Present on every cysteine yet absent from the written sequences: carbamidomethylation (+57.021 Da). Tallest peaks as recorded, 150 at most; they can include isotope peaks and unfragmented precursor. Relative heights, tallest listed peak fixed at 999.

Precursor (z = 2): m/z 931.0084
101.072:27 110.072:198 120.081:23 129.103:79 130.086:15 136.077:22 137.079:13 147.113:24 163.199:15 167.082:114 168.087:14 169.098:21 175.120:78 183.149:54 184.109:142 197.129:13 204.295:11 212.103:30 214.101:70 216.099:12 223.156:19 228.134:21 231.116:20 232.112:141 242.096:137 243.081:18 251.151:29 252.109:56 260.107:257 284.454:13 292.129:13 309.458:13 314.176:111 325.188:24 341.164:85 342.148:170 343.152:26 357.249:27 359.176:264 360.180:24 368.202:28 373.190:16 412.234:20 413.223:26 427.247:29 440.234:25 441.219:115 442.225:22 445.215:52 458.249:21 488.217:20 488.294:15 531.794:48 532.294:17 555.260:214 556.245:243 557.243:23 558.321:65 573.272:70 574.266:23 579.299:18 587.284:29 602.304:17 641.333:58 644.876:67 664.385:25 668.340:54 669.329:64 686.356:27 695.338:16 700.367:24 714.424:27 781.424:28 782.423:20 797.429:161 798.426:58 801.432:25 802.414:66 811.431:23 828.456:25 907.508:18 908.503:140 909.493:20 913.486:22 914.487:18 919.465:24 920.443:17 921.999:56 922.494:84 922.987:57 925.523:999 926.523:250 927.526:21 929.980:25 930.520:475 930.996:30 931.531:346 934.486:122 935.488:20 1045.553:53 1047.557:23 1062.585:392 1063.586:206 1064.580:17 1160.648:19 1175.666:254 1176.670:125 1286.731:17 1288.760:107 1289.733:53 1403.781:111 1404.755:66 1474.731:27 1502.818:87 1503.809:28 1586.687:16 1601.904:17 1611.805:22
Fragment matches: y1 147.113, y5 558.321, y6 714.424, y7 828.456, y8 925.523, y9 1062.585, y9 2+ 531.794, y10 1175.666, y11 1288.760, y11 2+ 644.876, y12 1403.781, y14 1601.904, b2 260.107, b3 359.176, b4 458.249, b5 573.272, b6 686.356, y1-H2O 129.103, y1-NH3 130.086, y7-NH3 811.431, y8-H2O 907.508, y8-NH3 908.503, y9-NH3 1045.553, b2-H2O 242.096, b2-NH3 243.081, b3-H2O 341.164, b3-NH3 342.148, b4-H2O 440.234, b4-NH3 441.219, b5-H2O 555.260, b5-NH3 556.245, b6-H2O 668.340, b6-NH3 669.329, b7-H2O 781.424, b8-NH3 919.465, a1 101.072, a2 232.112, parent-H2O 2+ 921.999, parent-NH3 2+ 922.494, int PN-CO 184.109, int PN 212.103, int LH-CO 223.156, int NI 228.134, int MV 231.116, int LH 251.151, int PNI 325.188, int PNR 368.202, int MVVD 445.215, int PNRPN 579.299, immonium H 110.072, b3-NH3 iso1 343.152, b3 iso1 360.180, b4-NH3 iso1 442.225, y9 2+ iso1 532.294, b5-NH3 iso1 557.243, b7-H2O iso1 782.423, y8 iso1 926.523, y8 iso2 927.526, y9 iso1 1063.586, y9 iso2 1064.580, y10 iso1 1176.670
Putative IDs:
- QMVVDILHPNRPNISK, probability 99%
Error: -0.9 ppm; Explained intensity: 68%; Bond coverage: 11 of 15; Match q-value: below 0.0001; Protein: 40S ribosomal protein S24 (NCU07182, Q1K5V9); Protein positions: 25-40; Taxon: Neurospora crassa; Neutral mass: 1860.002 Da; Stretches of unproven order: Q1-M2, P12-S15

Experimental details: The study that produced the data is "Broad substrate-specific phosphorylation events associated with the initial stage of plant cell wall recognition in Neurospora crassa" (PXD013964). Organism: Neurospora crassa. The sample: strain: FGSC 2489; genotype: wild type; medium: Vogel's salts, pre-grown on 2% sucrose; treatment: cellobiose; dose: 0.5%; time: 2 minute. Proteolytic enzyme: trypsin. Instrument for these spectra: Q Exactive.